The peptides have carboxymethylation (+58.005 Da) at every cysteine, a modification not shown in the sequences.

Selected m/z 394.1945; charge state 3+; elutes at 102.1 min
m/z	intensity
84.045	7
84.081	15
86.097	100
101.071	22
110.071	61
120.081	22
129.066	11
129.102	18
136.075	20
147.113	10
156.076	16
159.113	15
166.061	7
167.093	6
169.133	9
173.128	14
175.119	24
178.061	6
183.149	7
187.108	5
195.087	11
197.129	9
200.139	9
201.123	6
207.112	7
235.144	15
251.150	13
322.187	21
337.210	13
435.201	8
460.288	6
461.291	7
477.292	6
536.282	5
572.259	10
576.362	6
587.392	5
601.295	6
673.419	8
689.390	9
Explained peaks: 86.097 = immonium L/I | 110.071 = immonium H | 175.119 = y1 | 120.081 = immonium F | 251.150 = internal-IH | 195.087 = b2 | 572.259 = y4 | 435.201 = y3 | 167.093 = a2
Candidate peptides:
1. GHFGPIHCVR | 90%
Formula: C52H77N17O13S | Theoretical neutral mass: 1179.5607 Da | Share of listed intensity explained: 44% | Neutral mass: 1179.562 Da

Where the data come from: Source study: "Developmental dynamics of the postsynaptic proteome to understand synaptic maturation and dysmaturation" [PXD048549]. Organisms in this study: Callithrix jacchus and Mus musculus. Recorded for this sample: health: normal; time: adult; extract: postsynaptic density fraction. The proteins were cleaved with trypsin. Instrument: Q Exactive HF-X, HCD.